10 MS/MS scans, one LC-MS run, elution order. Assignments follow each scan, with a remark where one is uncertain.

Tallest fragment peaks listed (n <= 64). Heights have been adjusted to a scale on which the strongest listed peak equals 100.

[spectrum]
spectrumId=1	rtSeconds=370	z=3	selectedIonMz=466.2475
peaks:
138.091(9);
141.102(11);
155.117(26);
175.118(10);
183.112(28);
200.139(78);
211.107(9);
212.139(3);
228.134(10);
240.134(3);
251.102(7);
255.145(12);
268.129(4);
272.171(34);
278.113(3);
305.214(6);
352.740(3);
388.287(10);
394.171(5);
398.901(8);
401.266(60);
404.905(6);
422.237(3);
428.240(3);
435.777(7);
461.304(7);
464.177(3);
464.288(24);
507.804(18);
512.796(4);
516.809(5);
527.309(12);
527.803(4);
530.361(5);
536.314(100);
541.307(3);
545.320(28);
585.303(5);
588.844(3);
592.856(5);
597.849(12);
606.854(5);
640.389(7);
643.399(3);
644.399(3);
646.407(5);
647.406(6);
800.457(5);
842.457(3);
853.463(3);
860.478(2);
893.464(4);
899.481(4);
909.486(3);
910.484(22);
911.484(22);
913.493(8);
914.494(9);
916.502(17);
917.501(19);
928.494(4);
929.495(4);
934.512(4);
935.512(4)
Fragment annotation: none made
Interpretation: no peptide assigned

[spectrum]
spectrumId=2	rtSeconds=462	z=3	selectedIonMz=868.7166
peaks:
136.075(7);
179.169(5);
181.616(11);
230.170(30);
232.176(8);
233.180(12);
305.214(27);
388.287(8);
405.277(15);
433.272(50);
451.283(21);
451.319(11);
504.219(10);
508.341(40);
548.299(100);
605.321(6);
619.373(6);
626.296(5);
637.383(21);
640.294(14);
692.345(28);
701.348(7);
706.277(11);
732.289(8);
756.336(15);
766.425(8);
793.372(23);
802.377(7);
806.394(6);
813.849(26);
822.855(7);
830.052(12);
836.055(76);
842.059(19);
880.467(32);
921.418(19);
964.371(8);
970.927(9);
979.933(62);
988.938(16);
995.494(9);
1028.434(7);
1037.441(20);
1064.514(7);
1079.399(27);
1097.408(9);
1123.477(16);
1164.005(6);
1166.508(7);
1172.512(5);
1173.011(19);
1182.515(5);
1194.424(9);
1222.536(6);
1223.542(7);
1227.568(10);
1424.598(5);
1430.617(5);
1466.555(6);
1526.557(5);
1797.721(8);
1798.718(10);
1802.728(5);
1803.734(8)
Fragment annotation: none made
Interpretation: none found

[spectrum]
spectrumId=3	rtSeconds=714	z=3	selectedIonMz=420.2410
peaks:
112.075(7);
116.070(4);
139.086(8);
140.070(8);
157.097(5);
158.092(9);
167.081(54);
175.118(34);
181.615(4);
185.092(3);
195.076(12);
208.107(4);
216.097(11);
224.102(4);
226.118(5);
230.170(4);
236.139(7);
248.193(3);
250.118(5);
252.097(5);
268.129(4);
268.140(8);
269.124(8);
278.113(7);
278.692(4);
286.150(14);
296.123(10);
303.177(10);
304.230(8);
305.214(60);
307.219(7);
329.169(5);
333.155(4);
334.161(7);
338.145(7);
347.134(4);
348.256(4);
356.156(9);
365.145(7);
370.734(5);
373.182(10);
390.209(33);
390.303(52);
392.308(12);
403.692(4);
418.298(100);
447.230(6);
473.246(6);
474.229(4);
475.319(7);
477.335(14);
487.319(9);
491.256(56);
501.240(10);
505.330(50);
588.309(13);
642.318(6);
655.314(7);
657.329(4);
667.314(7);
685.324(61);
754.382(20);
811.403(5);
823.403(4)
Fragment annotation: none made
Interpretation: no reliable match

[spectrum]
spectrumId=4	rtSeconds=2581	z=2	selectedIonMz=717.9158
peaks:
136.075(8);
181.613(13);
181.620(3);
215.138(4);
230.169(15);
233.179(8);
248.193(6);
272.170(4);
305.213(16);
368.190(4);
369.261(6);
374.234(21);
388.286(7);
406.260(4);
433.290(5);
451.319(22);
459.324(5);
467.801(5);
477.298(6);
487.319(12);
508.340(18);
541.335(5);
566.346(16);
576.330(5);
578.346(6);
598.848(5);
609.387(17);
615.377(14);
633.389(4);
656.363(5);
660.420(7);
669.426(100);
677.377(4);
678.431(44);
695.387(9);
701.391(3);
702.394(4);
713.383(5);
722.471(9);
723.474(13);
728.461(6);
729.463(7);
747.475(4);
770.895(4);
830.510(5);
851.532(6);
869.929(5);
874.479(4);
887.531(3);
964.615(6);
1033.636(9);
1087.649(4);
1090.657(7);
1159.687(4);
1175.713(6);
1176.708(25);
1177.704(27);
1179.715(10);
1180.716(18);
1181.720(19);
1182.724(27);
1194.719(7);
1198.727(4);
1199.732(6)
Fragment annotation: whole tag = 305.21; y1 = 451.32; b2-H3PO4 = 487.32; y2 = 508.34; y3 = 609.39; b3-H3PO4 = 615.38; y4 = 722.47; b4-H3PO4 = 728.46
Interpretation: [TMTpro]-S[Phospho]LQLTGK[TMTpro] - doubtful

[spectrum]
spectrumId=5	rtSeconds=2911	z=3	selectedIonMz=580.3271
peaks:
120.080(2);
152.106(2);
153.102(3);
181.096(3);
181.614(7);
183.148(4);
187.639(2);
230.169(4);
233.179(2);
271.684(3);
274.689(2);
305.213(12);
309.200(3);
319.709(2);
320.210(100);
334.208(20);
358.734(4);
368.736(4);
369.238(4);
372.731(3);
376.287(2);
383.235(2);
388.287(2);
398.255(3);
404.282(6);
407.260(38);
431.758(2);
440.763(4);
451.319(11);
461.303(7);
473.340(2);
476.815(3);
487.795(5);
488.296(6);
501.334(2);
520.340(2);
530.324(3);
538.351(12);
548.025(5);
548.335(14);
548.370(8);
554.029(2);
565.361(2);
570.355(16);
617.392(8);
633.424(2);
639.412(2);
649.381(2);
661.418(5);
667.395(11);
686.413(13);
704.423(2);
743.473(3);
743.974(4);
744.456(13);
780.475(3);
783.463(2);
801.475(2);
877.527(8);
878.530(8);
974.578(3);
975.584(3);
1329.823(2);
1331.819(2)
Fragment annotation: none made
Interpretation: no confident match

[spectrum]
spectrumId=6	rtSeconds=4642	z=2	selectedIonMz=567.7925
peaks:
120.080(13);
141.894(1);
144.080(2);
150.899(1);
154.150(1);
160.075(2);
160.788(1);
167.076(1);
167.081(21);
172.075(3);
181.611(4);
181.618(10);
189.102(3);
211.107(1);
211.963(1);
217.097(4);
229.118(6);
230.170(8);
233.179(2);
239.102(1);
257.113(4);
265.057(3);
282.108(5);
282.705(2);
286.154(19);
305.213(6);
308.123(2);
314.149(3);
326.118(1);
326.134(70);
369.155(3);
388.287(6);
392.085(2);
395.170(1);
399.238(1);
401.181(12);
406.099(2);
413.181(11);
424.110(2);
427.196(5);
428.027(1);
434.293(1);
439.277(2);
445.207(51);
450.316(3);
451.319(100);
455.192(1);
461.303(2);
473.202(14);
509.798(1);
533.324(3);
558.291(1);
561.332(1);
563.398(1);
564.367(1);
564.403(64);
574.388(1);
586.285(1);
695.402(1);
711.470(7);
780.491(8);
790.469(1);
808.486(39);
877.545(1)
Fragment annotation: none made
Interpretation: unknown

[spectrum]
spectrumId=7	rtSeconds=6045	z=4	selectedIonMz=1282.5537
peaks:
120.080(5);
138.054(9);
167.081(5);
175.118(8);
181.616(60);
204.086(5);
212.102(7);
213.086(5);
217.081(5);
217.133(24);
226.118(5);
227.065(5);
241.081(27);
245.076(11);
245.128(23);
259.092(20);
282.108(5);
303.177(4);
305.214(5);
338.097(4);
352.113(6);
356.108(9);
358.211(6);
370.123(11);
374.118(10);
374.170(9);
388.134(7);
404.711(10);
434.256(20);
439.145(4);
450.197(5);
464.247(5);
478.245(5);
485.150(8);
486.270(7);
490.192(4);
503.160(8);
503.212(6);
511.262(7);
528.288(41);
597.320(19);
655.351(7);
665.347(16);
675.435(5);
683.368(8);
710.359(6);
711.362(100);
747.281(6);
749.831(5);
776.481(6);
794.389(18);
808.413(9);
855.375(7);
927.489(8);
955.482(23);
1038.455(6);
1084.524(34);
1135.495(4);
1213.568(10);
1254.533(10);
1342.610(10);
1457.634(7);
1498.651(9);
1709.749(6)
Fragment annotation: none made
Interpretation: unidentified

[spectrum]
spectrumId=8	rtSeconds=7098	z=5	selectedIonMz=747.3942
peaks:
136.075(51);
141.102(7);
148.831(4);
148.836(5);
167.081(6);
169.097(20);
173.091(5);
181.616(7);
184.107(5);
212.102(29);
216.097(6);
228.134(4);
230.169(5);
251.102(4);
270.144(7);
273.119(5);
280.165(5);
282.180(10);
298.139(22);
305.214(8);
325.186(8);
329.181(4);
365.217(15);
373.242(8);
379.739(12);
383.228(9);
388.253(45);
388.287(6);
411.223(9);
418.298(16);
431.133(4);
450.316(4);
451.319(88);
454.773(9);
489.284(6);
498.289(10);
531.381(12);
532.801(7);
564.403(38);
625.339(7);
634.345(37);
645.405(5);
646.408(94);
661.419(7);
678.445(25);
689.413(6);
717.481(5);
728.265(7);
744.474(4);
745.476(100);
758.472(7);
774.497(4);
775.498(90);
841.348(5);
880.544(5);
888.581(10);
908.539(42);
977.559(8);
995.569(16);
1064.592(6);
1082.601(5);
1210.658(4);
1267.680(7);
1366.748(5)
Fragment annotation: none made
Interpretation: no confident match

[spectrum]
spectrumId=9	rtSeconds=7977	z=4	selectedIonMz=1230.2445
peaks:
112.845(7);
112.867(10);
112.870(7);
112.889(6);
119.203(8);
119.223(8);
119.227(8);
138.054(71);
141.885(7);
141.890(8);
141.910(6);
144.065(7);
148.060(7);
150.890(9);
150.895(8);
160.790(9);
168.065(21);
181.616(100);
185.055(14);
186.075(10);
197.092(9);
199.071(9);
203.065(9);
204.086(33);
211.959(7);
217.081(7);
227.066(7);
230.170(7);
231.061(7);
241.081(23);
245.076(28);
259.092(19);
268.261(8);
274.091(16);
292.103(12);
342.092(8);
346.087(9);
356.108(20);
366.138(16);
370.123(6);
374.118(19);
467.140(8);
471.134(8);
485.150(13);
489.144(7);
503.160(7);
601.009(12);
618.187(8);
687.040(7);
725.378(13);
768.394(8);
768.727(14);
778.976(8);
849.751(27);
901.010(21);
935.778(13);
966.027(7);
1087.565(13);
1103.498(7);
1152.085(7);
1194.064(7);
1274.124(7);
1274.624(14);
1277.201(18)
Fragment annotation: none made
Interpretation: not identified

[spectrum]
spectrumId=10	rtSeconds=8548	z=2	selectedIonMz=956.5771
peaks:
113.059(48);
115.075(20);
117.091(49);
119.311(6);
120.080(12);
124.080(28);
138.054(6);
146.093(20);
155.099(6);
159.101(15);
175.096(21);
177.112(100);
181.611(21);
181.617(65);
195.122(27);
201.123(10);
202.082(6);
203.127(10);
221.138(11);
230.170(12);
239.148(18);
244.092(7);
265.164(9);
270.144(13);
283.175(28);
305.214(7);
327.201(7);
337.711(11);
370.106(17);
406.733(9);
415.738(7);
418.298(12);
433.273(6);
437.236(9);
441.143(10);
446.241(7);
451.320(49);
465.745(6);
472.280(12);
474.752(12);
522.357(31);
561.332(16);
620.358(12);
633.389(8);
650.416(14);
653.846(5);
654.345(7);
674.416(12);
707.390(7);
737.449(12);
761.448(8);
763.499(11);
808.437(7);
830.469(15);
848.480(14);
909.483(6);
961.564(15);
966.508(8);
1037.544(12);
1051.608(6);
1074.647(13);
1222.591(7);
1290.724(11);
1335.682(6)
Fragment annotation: none made
Interpretation: no peptide assigned

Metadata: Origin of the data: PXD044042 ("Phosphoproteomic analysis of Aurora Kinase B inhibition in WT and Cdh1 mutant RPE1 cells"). Sample from Homo sapiens. Sample conditions: strain: RPE1; material: cells; tmt mix: wild type and Cdh1 mutant, barasertib and untreated. The protease used was trypsin. Precursors were fragmented using HCD; instrument: Orbitrap Eclipse.